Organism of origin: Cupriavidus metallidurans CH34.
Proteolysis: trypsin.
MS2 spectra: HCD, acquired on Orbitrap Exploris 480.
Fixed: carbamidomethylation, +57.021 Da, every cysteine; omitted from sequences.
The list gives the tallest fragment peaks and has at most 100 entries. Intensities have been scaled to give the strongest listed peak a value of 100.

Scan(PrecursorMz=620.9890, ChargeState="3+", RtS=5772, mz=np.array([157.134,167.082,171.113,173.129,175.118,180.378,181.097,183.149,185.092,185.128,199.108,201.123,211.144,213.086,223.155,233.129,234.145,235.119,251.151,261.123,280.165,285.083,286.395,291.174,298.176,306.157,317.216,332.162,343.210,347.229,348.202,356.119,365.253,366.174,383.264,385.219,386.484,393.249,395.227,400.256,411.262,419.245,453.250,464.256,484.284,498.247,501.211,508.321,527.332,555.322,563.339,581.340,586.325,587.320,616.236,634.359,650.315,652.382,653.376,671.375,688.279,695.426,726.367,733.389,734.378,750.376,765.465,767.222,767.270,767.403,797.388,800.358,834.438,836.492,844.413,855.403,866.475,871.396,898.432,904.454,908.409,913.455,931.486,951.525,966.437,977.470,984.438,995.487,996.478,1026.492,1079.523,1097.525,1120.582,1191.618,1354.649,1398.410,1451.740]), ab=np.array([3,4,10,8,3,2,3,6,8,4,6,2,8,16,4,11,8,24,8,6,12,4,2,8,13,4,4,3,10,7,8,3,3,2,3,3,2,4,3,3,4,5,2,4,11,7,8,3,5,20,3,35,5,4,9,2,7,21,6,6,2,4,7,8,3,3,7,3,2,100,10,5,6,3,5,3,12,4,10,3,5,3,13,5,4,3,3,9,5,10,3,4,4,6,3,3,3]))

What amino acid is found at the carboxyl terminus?
K, that is, lysine.

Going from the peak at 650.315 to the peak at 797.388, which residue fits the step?
The gap amounts to 147.073; the matching residue is phenylalanine (F) at residue mass 147.068.

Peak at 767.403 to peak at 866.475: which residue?
Delta = 99.072; match: valine (V) (residue mass 99.068).

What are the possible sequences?
* RVEGLPDVPTFGEM(+15.99)GLK, probability 0.99

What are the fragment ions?
317.216 y(3); 464.256 y(4); 650.315 y(6); 797.388 y(7); 898.432 y(8); 995.487 y(9); 498.247 y(9)^2; 385.219 b(3); 555.322 b(5); 652.382 b(6); 767.403 b(7); 866.475 b(8); 400.256 y(4)-64; 733.389 y(7)-64; 834.438 y(8)-64; 931.486 y(9)-64; 977.470 y(9)-18; 844.413 y(16)-17^2; 634.359 b(6)-18; 750.376 b(7)-17; 527.332 a(5); 280.165 internal VPT-18; 298.176 internal VPT

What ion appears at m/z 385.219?
The signal at m/z 385.219 is annotated b(3): the first 3 residues (RVE), charge 1+.

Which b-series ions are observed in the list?
b3, b5, b6, b7 and b8.